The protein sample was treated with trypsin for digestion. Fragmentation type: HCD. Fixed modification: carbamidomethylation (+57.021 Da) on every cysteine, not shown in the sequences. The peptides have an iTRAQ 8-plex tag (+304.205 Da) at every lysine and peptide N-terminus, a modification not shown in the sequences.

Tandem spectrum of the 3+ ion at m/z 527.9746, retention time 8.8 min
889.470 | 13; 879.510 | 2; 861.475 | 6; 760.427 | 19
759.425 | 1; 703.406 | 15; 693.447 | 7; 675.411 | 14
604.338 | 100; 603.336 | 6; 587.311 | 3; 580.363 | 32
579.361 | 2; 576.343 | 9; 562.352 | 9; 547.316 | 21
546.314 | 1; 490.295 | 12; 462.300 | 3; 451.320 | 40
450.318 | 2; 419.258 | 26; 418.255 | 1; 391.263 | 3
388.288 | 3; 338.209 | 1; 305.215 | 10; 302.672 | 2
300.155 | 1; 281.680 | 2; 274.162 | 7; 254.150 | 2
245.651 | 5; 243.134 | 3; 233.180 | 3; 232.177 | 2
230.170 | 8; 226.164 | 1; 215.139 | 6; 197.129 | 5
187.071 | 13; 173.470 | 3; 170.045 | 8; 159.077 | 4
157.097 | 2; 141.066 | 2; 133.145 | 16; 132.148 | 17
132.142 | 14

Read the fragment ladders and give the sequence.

For precursor m/z 527.9746 and charge 3+: neutral mass 1580.902 Da.

y series, read from the C-terminus, beginning at water plus a proton (19.018):
y1 451.320: +432.302 = K(+304.21)
y2 580.363: +129.043 = E
y3 693.447: +113.084 = L/I
y ion 879.510: +186.063 = tentatively W, or A + D, or E + G, order unknown
Interval from the last y ion to the full peptide (MH+): 702.40 = residues not identified by this step

b ladder, starting at 1.007 for a proton, read from the N-terminus:
b1 419.258: +418.251 = N with the terminal +304.21
b2 490.295: +71.037 = A
b3 547.316: +57.021 = G
b4 604.338: +57.022 = G
b5 703.406: +99.068 = V
b6 760.427: +57.021 = G
b7 889.470: +129.043 = E
Final b -> MH+ less water: 674.43 = residues not identified by this step

Matched peptide: NAGGVGELEK. Calculated mass: 1580.898 Da. The ladders do not distinguish L from I.

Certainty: 99%
Fragment assignments:
157.097 int. GV
159.077 int. GE-CO
187.071 int. GE
215.139 int. EL-CO
226.164 y1++
243.134 int. EL
281.680 y2-H2O++
300.155 int. GEL
305.215 whole tag
391.263 a1
419.258 b1
451.320 y1
462.300 a2
490.295 b2
547.316 b3
562.352 y2-H2O
576.343 a4
580.363 y2
587.311 b4-NH3
604.338 b4
675.411 a5
693.447 y3
703.406 b5
760.427 b6
861.475 a7
879.510 y5
889.470 b7